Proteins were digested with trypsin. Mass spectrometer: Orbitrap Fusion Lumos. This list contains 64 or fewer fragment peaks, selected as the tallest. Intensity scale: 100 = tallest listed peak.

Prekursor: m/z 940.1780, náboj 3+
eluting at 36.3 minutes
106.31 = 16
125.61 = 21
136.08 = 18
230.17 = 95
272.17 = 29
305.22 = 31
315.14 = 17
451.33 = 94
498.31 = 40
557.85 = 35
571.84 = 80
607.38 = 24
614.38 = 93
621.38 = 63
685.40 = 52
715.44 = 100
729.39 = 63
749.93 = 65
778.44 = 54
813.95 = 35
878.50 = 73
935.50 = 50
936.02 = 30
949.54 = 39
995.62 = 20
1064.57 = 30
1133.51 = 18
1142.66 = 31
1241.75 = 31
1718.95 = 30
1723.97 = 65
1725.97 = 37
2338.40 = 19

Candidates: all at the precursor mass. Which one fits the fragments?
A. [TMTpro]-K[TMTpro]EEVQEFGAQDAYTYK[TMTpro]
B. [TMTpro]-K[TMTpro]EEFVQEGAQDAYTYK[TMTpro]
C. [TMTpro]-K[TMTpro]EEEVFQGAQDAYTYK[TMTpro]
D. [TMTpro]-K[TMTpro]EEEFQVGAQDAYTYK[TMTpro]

Option: B; peptide: [TMTpro]-K[TMTpro]EEFVQEGAQDAYTYK[TMTpro].

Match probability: 99%
Fragment assignments:
m/z 715.44: y3
m/z 451.33: y1
m/z 614.38: y2
m/z 571.84: b4^2
m/z 878.50: y4
m/z 749.93: b7^2
m/z 621.38: b5^2
m/z 778.44: b8^2
m/z 685.40: b6^2
m/z 935.50: b11^2
m/z 498.31: b3^2
m/z 949.54: y5
m/z 813.95: b9^2
m/z 1241.75: b5
m/z 1142.66: b4
m/z 305.22: whole tag
m/z 1064.57: y6
m/z 995.62: b3
m/z 136.08: imm. Y